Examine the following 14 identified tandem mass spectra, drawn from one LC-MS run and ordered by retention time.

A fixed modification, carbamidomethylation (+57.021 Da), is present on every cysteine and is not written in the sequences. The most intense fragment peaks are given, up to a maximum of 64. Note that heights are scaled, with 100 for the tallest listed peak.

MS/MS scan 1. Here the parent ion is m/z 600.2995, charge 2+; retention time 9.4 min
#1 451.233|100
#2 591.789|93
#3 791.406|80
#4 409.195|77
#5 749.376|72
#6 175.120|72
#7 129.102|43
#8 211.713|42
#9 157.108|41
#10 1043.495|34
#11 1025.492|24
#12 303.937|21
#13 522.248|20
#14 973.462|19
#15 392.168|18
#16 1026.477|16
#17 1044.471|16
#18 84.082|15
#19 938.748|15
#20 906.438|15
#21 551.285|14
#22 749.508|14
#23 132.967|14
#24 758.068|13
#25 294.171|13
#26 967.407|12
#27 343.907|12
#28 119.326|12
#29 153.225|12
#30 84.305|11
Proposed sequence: RHDKPDFER [confident, 99%]
Intensity explained: 72%; Bonds covered: 5 of 8; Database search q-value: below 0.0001; From protein: Titin (Ttn, A2ASS6)
Peaks accounted for: y1 at 175.12 | y3 at 451.23 | y6 at 791.41 | y7 at 906.44 | y8 at 1043.50 | y8^2 at 522.25 | b2 at 294.17 | b3 at 409.20 | b6 at 749.38 | b8 at 1025.49 | y1-H2O at 157.11 | y8-NH3 at 1026.48 | b3-NH3 at 392.17 | parent-NH3^2 at 591.79 | immonium K-NH3 at 84.08

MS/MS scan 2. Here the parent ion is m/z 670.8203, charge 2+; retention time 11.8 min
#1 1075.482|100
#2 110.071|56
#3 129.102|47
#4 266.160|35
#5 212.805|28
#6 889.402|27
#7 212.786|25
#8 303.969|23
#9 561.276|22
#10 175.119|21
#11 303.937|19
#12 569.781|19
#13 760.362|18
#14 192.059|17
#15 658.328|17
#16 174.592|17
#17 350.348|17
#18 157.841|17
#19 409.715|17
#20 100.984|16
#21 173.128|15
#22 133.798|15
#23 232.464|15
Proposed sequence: HKWEQAGEAER [probable, 90%]
Intensity explained: 43%; Bonds covered: 4 of 10; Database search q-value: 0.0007
Peaks accounted for: y1 at 175.12 | y7 at 760.36 | y8 at 889.40 | y9 at 1075.48 | b2 at 266.16 | immonium H at 110.07

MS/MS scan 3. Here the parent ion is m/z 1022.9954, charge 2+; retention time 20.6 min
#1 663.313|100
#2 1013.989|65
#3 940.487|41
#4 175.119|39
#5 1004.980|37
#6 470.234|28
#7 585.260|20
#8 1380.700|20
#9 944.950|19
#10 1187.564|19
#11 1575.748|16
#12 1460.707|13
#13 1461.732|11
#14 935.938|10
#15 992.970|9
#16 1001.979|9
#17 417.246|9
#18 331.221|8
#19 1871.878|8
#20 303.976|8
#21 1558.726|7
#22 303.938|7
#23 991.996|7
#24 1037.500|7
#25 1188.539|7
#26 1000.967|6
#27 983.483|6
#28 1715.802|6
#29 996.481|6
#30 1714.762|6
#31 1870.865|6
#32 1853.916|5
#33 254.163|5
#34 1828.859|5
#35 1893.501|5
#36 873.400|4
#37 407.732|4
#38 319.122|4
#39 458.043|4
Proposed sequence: RPTDDGGSEITGYHVERR [probable, 90%]
Intensity explained: 42%; Bonds covered: 6 of 17; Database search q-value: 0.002; From protein: Titin (Ttn, A2ASS6)
Peaks accounted for: y1 at 175.12 | y2 at 331.22 | y13 at 1460.71 | y14 at 1575.75 | y17^2 at 944.95 | b2 at 254.16 | b4 at 470.23 | b5 at 585.26 | b16 at 1714.76 | b17 at 1870.87 | b17^2 at 935.94 | y14-NH3 at 1558.73 | y17-NH3 at 1871.88 | parent-H2O^2 at 1013.99

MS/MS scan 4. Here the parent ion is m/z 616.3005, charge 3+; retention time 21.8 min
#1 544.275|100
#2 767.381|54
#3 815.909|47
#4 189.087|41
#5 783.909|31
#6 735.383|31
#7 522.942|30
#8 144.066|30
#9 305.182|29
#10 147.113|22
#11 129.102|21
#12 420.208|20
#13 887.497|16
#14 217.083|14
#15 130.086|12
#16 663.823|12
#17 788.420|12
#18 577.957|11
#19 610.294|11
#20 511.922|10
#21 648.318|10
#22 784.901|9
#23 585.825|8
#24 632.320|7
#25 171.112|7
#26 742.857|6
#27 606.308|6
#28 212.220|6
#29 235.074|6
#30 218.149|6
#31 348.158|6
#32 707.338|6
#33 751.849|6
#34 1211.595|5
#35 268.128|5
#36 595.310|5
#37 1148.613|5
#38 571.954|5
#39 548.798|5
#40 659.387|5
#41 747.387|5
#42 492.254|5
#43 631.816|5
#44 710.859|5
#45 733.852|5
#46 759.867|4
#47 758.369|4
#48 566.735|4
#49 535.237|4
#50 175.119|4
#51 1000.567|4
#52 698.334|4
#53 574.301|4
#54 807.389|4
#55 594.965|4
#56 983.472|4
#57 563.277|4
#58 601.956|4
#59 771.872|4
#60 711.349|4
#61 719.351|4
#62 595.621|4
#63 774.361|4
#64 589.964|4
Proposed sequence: DTPPKREEM(ox)VLDDSAK [confident, 99%]
Intensity explained: 63%; Bonds covered: 10 of 15; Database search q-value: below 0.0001; From protein: Sarcoplasmic/endoplasmic reticulum calcium ATPase 1 (Atp2a1, Q8R429)
Peaks accounted for: y1 at 147.11 | y2 at 218.15 | y3 at 305.18 | y4 at 420.21 | y5 at 535.24 | y6 at 648.32 | y7 at 747.39 | y13^2 at 767.38 | y13^3 at 511.92 | y14^2 at 815.91 | y14^3 at 544.28 | y15^3 at 577.96 | b2 at 217.08 | y1-H2O at 129.10 | y1-NH3 at 130.09 | y13-CH4SO^2 at 735.38 | y13-H2O^2 at 758.37 | y14-CH4SO^2 at 783.91 | a2 at 189.09 | parent-CH4SO^3 at 594.97 | parent-H2O^3 at 610.29

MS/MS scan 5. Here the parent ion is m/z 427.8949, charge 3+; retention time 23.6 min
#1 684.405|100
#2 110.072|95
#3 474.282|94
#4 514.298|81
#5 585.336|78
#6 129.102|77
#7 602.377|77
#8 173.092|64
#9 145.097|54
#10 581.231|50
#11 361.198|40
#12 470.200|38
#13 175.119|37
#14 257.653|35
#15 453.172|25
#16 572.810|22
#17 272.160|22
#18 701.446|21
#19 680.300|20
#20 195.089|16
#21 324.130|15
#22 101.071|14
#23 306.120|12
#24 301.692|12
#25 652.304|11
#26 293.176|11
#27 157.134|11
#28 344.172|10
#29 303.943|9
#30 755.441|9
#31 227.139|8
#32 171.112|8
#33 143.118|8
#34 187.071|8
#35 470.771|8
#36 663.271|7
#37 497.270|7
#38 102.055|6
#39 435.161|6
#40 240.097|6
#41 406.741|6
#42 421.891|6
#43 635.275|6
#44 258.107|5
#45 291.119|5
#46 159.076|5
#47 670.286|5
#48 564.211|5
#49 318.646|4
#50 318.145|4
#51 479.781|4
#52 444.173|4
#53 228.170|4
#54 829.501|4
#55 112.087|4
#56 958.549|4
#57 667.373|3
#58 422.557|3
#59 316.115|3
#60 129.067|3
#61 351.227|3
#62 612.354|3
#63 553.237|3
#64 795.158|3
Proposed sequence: HGEEQVKIWR [confident, 99%]
Intensity explained: 52%; Bonds covered: 9 of 9; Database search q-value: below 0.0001; From protein: Phosphoglycerate mutase 2 (Pgam2, O70250)
Peaks accounted for: y1 at 175.12 | y2 at 361.20 | y3 at 474.28 | y4 at 602.38 | y4^2 at 301.69 | y5 at 701.45 | y5^2 at 351.23 | y6 at 829.50 | y7 at 958.55 | y7^2 at 479.78 | y9^2 at 572.81 | b2 at 195.09 | b3 at 324.13 | b4 at 453.17 | b5 at 581.23 | b5^2 at 291.12 | b6 at 680.30 | y2-NH3 at 344.17 | y4-NH3^2 at 293.18 | y6-NH3^2 at 406.74 | y7-H2O^2 at 470.77 | b3-H2O at 306.12 | b4-H2O at 435.16 | b5-NH3 at 564.21 | b6-NH3 at 663.27 | a5 at 553.24 | a6 at 652.30 | parent-H2O^3 at 421.89 | int. GE-CO at 159.08 | int. GE at 187.07 | int. VK at 228.17 | int. EQ-H2O at 240.10 | int. EQ at 258.11 | int. GEE at 316.12 | int. GEEQ at 444.17 | immonium Q at 101.07 | immonium E at 102.06 | immonium H at 110.07 | immonium R-NH3 at 112.09
Likely also present: TAVAPIER (2+, m/z 428.75): b2 at 173.09 | b3 at 272.16 | y4 at 514.30 | y5 at 585.34 | y6 at 684.41 | y7 at 755.44

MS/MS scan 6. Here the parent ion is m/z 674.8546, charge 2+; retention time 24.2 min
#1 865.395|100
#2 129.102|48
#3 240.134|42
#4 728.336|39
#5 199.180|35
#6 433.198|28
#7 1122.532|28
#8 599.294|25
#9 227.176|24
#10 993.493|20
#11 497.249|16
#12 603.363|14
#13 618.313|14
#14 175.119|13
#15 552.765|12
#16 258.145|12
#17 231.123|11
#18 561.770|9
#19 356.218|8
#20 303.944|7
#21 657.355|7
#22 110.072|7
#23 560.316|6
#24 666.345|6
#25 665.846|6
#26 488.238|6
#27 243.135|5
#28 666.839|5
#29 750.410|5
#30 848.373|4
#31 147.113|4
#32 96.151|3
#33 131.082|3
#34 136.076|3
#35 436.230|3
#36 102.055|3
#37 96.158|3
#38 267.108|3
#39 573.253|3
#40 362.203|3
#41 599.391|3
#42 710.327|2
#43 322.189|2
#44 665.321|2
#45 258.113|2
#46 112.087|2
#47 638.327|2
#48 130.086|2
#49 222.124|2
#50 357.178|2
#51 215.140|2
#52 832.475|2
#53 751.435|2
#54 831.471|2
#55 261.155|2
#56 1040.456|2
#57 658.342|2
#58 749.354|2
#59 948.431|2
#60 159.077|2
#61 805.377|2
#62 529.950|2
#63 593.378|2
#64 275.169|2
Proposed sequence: LLEKHEYNFR [confident, 99%]
Intensity explained: 77%; Bonds covered: 9 of 9; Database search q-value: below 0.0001
Peaks accounted for: y1 at 175.12 | y2 at 322.19 | y3 at 436.23 | y4 at 599.29 | y5 at 728.34 | y6 at 865.40 | y6^2 at 433.20 | y7 at 993.49 | y7^2 at 497.25 | y8 at 1122.53 | y8^2 at 561.77 | y9^2 at 618.31 | b2 at 227.18 | b3 at 356.22 | b6 at 750.41 | y5-H2O at 710.33 | y6-NH3 at 848.37 | y7-H2O^2 at 488.24 | y8-H2O^2 at 552.77 | b5-H2O at 603.36 | a2 at 199.18 | parent-H2O^2 at 665.85 | parent-NH3^2 at 666.35 | int. LE-CO at 215.14 | int. EK-H2O at 240.13 | int. LE at 243.14 | int. EK at 258.15 | int. HE at 267.11 | immonium E at 102.06 | immonium H at 110.07 | immonium R-NH3 at 112.09 | immonium Y at 136.08

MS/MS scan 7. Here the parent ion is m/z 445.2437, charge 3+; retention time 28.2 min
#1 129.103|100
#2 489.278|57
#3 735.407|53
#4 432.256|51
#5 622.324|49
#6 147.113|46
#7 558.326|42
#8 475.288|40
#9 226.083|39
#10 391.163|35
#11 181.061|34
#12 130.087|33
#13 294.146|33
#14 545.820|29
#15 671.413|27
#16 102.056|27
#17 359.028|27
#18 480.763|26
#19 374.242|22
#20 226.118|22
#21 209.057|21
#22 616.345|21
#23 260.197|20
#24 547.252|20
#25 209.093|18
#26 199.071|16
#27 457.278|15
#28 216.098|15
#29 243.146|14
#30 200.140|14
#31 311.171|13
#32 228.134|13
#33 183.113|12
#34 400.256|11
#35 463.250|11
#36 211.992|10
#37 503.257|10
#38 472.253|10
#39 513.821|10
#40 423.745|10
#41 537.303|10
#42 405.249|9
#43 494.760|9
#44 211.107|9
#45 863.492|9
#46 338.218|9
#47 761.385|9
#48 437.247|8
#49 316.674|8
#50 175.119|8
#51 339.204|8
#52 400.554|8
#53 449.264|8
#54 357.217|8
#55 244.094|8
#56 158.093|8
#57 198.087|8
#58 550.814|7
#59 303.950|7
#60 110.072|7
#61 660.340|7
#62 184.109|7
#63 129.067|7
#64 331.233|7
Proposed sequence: ENLNKLM(ox)TNLK [confident, 99%]
Intensity explained: 62%; Bonds covered: 9 of 10; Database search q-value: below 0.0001
Peaks accounted for: y1 at 147.11 | y2 at 260.20 | y3 at 374.24 | y4 at 475.29 | y5 at 622.32 | y6 at 735.41 | y7^2 at 432.26 | y8^2 at 489.28 | y9^2 at 545.82 | b2 at 244.09 | y1-H2O at 129.10 | y1-NH3 at 130.09 | y3-NH3 at 357.22 | y4-H2O at 457.28 | y5-CH4SO at 558.33 | y6-CH4SO at 671.41 | y7-CH4SO^2 at 400.26 | y7-NH3^2 at 423.75 | y8-NH3^2 at 480.76 | y9-CH4SO^2 at 513.82 | y9-NH3^2 at 537.30 | b2-H2O at 226.08 | a1 at 102.06 | a2 at 216.10 | int. NL-CO at 200.14 | int. NL at 228.13 | int. NK at 243.15

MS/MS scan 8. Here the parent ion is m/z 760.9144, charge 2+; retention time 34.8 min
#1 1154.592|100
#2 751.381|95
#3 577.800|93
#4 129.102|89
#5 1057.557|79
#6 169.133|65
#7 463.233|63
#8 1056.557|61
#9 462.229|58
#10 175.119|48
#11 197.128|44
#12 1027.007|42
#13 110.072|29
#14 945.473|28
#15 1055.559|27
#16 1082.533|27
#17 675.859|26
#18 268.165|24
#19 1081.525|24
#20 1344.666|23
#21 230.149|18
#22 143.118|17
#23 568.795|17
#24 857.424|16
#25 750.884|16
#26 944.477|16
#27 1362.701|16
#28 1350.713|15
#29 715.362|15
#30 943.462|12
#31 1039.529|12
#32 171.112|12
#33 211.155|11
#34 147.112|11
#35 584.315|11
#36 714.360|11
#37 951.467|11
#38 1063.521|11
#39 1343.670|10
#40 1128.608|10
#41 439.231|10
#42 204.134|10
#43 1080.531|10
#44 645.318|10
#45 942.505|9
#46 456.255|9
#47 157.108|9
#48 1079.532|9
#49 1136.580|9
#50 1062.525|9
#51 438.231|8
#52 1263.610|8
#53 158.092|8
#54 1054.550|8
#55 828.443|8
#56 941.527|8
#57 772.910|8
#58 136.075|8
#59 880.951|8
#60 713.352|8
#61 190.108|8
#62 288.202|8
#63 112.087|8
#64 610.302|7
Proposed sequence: AVPVPTVSWHKDGK [confident, 99%]
Intensity explained: 42%; Bonds covered: 7 of 13; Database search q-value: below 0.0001; From protein: Titin (Ttn, A2ASS6)
Peaks accounted for: y1 at 147.11 | y2 at 204.13 | y5 at 584.32 | y7 at 857.42 | y10 at 1154.59 | y10^2 at 577.80 | y12 at 1350.71 | y12^2 at 675.86 | b2 at 171.11 | b3 at 268.17 | y1-H2O at 129.10 | y9-H2O at 1039.53 | y10-H2O at 1136.58 | y10-H2O^2 at 568.80 | b10-H2O at 1056.56 | a2 at 143.12 | immonium H at 110.07 | b10-H2O iso1 at 1057.56

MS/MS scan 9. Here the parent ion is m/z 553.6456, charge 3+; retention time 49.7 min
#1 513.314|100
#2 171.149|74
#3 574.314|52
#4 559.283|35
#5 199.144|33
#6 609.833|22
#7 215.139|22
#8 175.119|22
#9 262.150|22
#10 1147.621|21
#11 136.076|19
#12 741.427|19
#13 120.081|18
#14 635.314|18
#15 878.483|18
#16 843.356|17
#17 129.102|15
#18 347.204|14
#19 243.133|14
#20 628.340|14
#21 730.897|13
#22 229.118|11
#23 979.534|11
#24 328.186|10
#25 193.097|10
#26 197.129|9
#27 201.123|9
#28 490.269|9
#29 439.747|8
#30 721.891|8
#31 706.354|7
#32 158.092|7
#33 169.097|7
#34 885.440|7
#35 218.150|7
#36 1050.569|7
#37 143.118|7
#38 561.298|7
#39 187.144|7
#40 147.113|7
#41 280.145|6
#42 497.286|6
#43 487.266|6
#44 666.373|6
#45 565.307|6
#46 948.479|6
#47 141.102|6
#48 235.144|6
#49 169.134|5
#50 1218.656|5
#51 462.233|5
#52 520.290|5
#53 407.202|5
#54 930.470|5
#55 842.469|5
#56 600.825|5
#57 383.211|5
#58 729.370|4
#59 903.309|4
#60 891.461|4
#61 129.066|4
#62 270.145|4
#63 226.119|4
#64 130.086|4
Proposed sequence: VVEIAPATHLDPQLR [confident, 99%]
Intensity explained: 67%; Bonds covered: 11 of 14; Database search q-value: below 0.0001
Peaks accounted for: y1 at 175.12 | y4 at 513.31 | y5 at 628.34 | y6 at 741.43 | y7 at 878.48 | y7^2 at 439.75 | y8 at 979.53 | y8^2 at 490.27 | y9 at 1050.57 | y10 at 1147.62 | y10^2 at 574.31 | y11 at 1218.66 | y11^2 at 609.83 | y12^2 at 666.37 | y13^2 at 730.90 | b2 at 199.14 | b3 at 328.19 | y1-NH3 at 158.09 | y10-H2O^2 at 565.31 | y11-H2O^2 at 600.83 | y13-H2O^2 at 721.89 | a2 at 171.15 | int. AP-CO at 141.10 | int. AP at 169.10 | int. VE-CO at 201.12 | int. EI-CO at 215.14 | int. PQ at 226.12 | int. VE at 229.12 | int. EI at 243.13 | int. PAT at 270.15 | int. PATH at 407.20 | int. PATHL at 520.29 | int. PATHLD at 635.31

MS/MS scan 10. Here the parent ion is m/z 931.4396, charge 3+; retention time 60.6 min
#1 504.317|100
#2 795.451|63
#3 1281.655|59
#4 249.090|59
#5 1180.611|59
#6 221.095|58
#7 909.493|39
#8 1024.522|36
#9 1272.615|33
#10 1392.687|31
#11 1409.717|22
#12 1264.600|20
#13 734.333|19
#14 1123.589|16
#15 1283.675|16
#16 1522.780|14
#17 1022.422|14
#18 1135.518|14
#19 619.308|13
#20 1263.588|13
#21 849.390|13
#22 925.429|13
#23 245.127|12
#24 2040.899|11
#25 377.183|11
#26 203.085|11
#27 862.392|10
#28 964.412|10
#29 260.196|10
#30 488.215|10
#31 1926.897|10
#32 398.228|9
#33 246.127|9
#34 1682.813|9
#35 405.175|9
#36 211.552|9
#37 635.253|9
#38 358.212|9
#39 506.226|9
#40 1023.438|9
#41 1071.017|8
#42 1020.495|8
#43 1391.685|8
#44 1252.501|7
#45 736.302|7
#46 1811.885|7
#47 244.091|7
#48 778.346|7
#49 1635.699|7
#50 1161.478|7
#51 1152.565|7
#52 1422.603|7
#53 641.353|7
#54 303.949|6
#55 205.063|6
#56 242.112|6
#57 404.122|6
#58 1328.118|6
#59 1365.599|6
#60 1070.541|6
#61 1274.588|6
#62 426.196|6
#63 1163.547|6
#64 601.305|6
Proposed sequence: M(ox)TPSGYTLDQCIQTGVDNPGHPFIK [confident, 99%]
Intensity explained: 70%; Bonds covered: 11 of 24; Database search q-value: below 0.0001; From protein: Creatine kinase S-type, mitochondrial (Ckmt2, Q6P8J7)
Peaks accounted for: y2 at 260.20 | y4 at 504.32 | y7 at 795.45 | y7^2 at 398.23 | y8 at 909.49 | y9 at 1024.52 | y10 at 1123.59 | y11 at 1180.61 | y12 at 1281.66 | y13 at 1409.72 | y15 at 1682.81 | y23^2 at 1272.62 | b2 at 249.09 | y13-NH3 at 1392.69 | b5-CH4SO at 426.20 | b6-H2O at 635.25 | b7-H2O at 736.30 | b8-H2O at 849.39 | b9-H2O at 964.41 | b11-H2O at 1252.50 | a2 at 221.10 | parent-H2O^3 at 925.43 | int. PSG at 242.11 | int. DQ at 244.09 | int. PF at 245.13 | int. PFI at 358.21 | int. DQC at 404.12 | int. PSGY at 405.18 | int. PSGYT at 506.23 | int. PSGYTL at 619.31

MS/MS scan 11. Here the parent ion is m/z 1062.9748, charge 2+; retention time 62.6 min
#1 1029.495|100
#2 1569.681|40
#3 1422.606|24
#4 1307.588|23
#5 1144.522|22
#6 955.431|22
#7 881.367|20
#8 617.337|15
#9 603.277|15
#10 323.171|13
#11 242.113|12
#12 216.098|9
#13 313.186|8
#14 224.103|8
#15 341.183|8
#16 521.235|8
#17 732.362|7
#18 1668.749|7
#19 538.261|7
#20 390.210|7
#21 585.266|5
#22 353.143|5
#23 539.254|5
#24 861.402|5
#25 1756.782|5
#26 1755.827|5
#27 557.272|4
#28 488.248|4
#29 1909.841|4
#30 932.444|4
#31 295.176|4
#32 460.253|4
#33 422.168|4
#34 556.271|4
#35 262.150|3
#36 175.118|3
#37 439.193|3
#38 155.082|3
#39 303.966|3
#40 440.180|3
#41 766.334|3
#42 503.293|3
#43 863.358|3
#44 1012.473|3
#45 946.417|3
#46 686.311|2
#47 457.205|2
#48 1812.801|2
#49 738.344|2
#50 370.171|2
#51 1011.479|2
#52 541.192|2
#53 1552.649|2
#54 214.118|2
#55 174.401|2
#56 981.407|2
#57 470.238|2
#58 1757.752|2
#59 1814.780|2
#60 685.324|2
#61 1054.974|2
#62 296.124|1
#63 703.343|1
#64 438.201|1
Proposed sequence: TNPGSVFDYDPAEDNIQSR [confident, 99%]
Intensity explained: 78%; Bonds covered: 17 of 18; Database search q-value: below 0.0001
Peaks accounted for: y1 at 175.12 | y2 at 262.15 | y3 at 390.21 | y4 at 503.29 | y5 at 617.34 | y6 at 732.36 | y7 at 861.40 | y8 at 932.44 | y9 at 1029.50 | y10 at 1144.52 | y11 at 1307.59 | y12 at 1422.61 | y13 at 1569.68 | y14 at 1668.75 | y16 at 1812.80 | y17 at 1909.84 | y17^2 at 955.43 | b2 at 216.10 | b4 at 370.17 | b5 at 457.21 | b6 at 556.27 | b7 at 703.34 | y9-H2O at 1011.48 | y13-NH3 at 1552.65 | y17-H2O^2 at 946.42 | b3-NH3 at 296.12 | b4-NH3 at 353.14 | b5-H2O at 439.19 | b5-NH3 at 440.18 | b6-H2O at 538.26 | b7-H2O at 685.32 | b7-NH3 at 686.31 | int. PG at 155.08 | int. PGS-H2O at 224.10 | int. PGS at 242.11 | int. PGSV at 341.18 | int. PGSVF at 488.25 | int. FDYD at 541.19 | int. PGSVFD at 603.28

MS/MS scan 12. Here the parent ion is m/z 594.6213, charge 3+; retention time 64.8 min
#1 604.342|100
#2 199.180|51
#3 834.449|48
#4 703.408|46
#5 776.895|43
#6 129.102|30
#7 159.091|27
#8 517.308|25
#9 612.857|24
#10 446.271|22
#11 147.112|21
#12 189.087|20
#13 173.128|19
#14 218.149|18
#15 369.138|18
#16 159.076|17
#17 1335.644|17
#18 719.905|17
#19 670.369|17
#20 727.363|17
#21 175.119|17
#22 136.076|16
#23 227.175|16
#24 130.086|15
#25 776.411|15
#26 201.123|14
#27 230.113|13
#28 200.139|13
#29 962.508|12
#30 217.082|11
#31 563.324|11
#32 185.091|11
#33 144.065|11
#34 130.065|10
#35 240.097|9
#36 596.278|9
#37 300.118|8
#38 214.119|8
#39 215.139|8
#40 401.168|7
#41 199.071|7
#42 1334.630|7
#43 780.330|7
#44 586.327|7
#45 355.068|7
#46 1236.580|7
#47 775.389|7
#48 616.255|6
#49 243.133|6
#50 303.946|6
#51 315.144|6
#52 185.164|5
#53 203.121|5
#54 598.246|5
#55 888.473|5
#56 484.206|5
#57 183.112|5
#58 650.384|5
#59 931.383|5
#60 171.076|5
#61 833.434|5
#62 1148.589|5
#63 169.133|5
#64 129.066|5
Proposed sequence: DTTTTNWQMVSATVAR [confident, 99%]
Intensity explained: 38%; Bonds covered: 9 of 15; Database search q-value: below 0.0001; From protein: Titin (Ttn, A2ASS6)
Peaks accounted for: y1 at 175.12 | y4 at 446.27 | y5 at 517.31 | y6 at 604.34 | y7 at 703.41 | y8 at 834.45 | y9 at 962.51 | y10 at 1148.59 | b2 at 217.08 | y6-H2O at 586.33 | b2-H2O at 199.07 | b3-H2O at 300.12 | b4-H2O at 401.17 | b6-H2O at 616.26 | b8-NH3 at 931.38 | a2 at 189.09 | immonium W at 159.09

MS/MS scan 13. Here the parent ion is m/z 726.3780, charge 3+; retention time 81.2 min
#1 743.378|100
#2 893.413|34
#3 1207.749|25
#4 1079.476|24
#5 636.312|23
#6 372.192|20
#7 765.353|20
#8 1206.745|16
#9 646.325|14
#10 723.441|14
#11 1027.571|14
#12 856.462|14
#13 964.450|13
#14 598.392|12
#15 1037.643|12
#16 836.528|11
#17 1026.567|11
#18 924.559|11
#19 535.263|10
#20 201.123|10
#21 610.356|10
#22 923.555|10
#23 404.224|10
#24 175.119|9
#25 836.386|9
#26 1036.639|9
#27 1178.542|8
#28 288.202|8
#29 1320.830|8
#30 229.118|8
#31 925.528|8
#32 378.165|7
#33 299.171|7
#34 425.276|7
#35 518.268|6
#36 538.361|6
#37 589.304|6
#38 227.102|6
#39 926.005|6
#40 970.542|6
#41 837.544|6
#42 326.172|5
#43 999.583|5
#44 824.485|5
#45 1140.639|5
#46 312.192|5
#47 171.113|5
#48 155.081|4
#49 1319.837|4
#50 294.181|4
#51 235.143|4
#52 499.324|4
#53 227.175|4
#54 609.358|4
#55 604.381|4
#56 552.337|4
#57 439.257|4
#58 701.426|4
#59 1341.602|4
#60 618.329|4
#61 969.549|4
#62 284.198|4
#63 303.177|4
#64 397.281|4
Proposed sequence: IGQPTLLLYVDAGAETMTQR [confident, 99%]
Intensity explained: 38%; Bonds covered: 16 of 19; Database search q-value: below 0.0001; From protein: Adenylate kinase isoenzyme 1 (Ak1, Q9R0Y5)
Peaks accounted for: y1 at 175.12 | y2 at 303.18 | y3 at 404.22 | y4 at 535.26 | y5 at 636.31 | y6 at 765.35 | y7 at 836.39 | y8 at 893.41 | y9 at 964.45 | y10 at 1079.48 | y11 at 1178.54 | y12 at 1341.60 | b2 at 171.11 | b3 at 299.17 | b6 at 610.36 | b7 at 723.44 | b8 at 836.53 | b9 at 999.58 | int. PTL-H2O at 294.18 | int. PTL at 312.19 | int. YVD at 378.17 | int. PTLL at 425.28 | int. PTLLL at 538.36 | int. PTLLLY at 701.43

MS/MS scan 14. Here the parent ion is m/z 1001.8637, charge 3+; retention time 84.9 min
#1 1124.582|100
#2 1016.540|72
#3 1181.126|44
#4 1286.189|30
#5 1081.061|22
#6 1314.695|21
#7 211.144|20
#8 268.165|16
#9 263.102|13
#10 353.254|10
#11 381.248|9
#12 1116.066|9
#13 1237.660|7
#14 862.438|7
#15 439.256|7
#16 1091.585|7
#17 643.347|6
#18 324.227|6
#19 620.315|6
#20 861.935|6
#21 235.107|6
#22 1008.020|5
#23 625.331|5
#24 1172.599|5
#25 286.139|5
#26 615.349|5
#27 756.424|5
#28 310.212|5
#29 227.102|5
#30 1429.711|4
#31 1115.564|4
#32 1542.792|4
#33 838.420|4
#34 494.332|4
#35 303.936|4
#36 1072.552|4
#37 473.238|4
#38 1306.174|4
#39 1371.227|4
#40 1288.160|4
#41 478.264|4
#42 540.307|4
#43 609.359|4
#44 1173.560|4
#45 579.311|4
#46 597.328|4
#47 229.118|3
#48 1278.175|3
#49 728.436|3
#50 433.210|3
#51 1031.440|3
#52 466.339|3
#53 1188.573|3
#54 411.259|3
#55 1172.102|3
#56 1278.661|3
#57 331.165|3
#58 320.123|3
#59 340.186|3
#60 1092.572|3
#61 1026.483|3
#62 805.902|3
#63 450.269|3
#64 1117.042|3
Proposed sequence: FDLGPLLSEPLVLYNQNLSNRPSFNR [probable, 90%]
Intensity explained: 83%; Bonds covered: 10 of 25; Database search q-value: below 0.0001; From protein: Myozenin-1 (Myoz1, Q9JK37)
Peaks accounted for: y5 at 620.32 | y14^2 at 861.94 | y17^2 at 1016.54 | y18^2 at 1081.06 | y19^2 at 1124.58 | y20^2 at 1181.13 | y21^2 at 1237.66 | y22^2 at 1286.19 | y23^2 at 1314.70 | y24^2 at 1371.23 | b2 at 263.10 | b4 at 433.21 | b6 at 643.35 | b7 at 756.42 | y9-H2O at 1072.55 | y12-NH3 at 1429.71 | y17-NH3^2 at 1008.02 | y19-H2O^2 at 1115.56 | y19-NH3^2 at 1116.07 | y20-H2O^2 at 1172.10 | y20-NH3^2 at 1172.60 | y23-NH3^2 at 1306.17 | b6-H2O at 625.33 | a2 at 235.11 | a6 at 615.35 | a7 at 728.44 | int. PL at 211.14 | int. EP at 227.10 | int. DL at 229.12 | int. LGP at 268.17 | int. DLG at 286.14 | int. PLV at 310.21 | int. PLL at 324.23 | int. EPL at 340.19 | int. LGPL at 381.25 | int. PLLS at 411.26 | int. EPLV at 439.26 | y14^2 iso1 at 862.44

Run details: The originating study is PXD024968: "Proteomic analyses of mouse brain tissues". Derived from Mus musculus. Enzyme used for proteolysis: trypsin. For these measurements the instrument was Q Exactive HF and fragmentation was done by HCD.